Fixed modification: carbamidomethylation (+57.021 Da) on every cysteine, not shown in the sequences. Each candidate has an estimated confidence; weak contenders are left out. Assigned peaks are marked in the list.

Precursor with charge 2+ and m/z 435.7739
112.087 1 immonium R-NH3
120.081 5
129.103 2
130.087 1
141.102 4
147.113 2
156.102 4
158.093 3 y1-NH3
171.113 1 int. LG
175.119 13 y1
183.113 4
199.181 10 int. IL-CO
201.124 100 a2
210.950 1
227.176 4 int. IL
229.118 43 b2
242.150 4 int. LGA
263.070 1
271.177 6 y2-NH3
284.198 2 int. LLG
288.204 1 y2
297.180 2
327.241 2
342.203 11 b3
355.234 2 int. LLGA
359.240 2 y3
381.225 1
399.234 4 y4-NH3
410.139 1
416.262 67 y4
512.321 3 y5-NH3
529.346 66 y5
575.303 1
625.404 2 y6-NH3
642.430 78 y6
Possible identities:
1. DILLGALR (0.99)
Theoretical neutral mass: 869.5335 Da | Intensity explained: 93% | Bond coverage: 6 of 7 | Protein: Thioredoxin, putative (Tb04.1H19.870, Q584E2) | Position in protein: 339-346 | Order taken from the database: D1-I2

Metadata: The sample material stems from Trypanosoma brucei. Experimental condition: material: cells; time: bloodstream form. For digestion, trypsin was used. Mass spectrometer: Q Exactive. Charge deconvolution was applied to those fragments whose charge was readable.